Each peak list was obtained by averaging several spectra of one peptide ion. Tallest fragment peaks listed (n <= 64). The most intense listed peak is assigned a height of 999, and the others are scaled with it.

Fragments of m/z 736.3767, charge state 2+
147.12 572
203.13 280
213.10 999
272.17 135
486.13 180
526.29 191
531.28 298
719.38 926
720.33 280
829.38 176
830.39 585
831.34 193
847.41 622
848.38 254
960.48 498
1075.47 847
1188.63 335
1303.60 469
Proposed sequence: APDLDIQGMEGVVK - 99%
Chemical formula: C63H106N16O22S | Theoretical neutral mass: 1470.7388 Da | Explained intensity: 77% | Source protein: Ferredoxin-thioredoxin reductase, variable chain (P80680) | Taxon: Zea mays
Assignments: 147.12 = y1; 531.28 = y5; 719.38 = y7; 720.33 = y7 13C; 829.38 = y8-H2O; 830.39 = y8-NH3; 831.34 = y8-NH3 13C; 847.41 = y8; 848.38 = y8 13C; 960.48 = y9; 1075.47 = y10; 1188.63 = y11; 1303.60 = y12

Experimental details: Material from Zea mays was analysed. Fragmented using HCD. The fragment scans are low resolution (about ±0.5 m/z).